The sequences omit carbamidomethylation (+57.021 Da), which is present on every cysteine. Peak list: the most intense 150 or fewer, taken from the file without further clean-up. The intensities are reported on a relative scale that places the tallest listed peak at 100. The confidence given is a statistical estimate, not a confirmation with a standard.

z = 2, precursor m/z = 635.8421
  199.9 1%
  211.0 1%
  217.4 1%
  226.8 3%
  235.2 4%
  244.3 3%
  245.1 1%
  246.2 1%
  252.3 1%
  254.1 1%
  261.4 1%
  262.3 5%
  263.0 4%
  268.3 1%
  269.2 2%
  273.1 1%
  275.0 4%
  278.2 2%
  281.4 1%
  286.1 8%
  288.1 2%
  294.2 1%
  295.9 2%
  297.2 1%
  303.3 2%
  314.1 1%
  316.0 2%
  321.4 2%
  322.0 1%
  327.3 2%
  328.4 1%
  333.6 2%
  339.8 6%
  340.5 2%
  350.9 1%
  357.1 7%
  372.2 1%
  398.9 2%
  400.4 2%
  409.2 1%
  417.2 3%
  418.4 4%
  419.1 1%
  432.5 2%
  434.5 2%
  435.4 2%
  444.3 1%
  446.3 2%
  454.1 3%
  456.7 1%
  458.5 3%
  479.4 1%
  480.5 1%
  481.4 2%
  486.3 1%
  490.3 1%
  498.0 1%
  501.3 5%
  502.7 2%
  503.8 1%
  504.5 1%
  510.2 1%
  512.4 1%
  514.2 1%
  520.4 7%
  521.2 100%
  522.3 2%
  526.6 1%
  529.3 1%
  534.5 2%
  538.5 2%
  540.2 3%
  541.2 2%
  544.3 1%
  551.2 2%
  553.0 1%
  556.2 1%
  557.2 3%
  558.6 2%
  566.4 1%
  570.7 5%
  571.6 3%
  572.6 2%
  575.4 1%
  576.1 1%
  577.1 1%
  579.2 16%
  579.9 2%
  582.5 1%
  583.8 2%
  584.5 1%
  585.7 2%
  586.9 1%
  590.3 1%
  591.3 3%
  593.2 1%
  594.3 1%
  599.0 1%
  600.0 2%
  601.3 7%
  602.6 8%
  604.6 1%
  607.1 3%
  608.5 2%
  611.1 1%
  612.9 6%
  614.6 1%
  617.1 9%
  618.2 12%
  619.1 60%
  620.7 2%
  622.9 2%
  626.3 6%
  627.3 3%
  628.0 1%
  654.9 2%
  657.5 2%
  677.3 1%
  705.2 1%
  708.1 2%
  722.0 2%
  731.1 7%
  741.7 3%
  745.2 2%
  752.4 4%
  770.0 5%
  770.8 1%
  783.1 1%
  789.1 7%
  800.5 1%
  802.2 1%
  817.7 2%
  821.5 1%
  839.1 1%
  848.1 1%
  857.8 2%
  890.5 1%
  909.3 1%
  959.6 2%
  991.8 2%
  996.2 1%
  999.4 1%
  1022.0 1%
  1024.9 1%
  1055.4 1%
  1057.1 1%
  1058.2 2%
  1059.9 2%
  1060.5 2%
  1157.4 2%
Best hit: IPTDIVMPEQK
Confidence in the match: 90%
PTMs: none | Monoisotopic mass: 1269.6639 Da | Mass error: +4.5 ppm | Matched intensity: 7% | Backbone bonds with an ion: 4 of 10 | Precursor neutral mass: 1269.670 Da
Peaks accounted for:
- 579.2: y10(2+)
- 731.1: y6
- 752.4: b7-18
- 275.0: y2
- 540.2: b5
- 1060.5: y9

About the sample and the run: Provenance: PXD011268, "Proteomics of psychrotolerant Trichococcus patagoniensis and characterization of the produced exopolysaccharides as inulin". Sample: Trichococcus patagoniensis. Conditions of this sample: strain: DSM 18806T; material: cells; treatment: growth at 0 °C; extract: French press lysate, in-gel tryptic digest; fraction: gel slice b. Protein cleavage by trypsin. Which instrument and fragmentation? LTQ Orbitrap and CID. MS2 resolution: low (0.5 m/z tolerance).